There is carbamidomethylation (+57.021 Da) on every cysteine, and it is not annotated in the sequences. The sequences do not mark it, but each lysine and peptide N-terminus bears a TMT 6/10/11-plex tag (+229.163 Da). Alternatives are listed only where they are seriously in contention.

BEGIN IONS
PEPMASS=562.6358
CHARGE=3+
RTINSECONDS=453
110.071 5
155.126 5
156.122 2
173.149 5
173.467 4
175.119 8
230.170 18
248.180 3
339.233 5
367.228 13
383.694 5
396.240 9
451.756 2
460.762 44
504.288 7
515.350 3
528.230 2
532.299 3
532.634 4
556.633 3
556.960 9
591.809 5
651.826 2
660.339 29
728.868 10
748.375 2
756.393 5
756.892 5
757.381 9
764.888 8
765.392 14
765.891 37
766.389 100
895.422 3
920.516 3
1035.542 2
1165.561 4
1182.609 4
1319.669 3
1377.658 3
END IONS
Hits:
1) HHFDECVKR - 99%
Share of listed intensity explained: 48%
Cleavages seen: 7 of 8
Protein: Cytochrome b-c1 complex subunit 6, mitochondrial (CTHT_0040770, G0SA26)
Taxon: Chaetomium thermophilum
Neutral mass: 1684.886 Da
Fragment ions:
460.762  y5^2
660.339  y8^2
230.170  whole tag
367.228  b1
556.960  precursor-17^3
396.240  y4^2
175.119  y1
504.288  b2
110.071  imm. H
756.892  b8^2 iso1
756.393  b8^2
383.694  b4^2
339.233  a1
591.809  y7^2
1182.609  y7
515.350  y2-17
920.516  y5
1319.669  y8
556.633  precursor-18^3
895.422  b5
748.375  b4-18
1035.542  y6
651.826  y8-17^2
528.230  b6^2
451.756  y5-18^2

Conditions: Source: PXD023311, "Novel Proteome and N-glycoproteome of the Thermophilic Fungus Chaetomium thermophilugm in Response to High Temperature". Material from Thermochaetoides thermophila was analysed. Experimental condition: strain: CGMCC 3.17990; material: mycelium; medium: CCM medium; time: 3 days growth; temperature: 30, 50 and 55 °C mixed in one TMT set; fraction: 1. Digestion protease: trypsin. Peptides were fragmented with HCD and the spectra were recorded on Q Exactive Plus.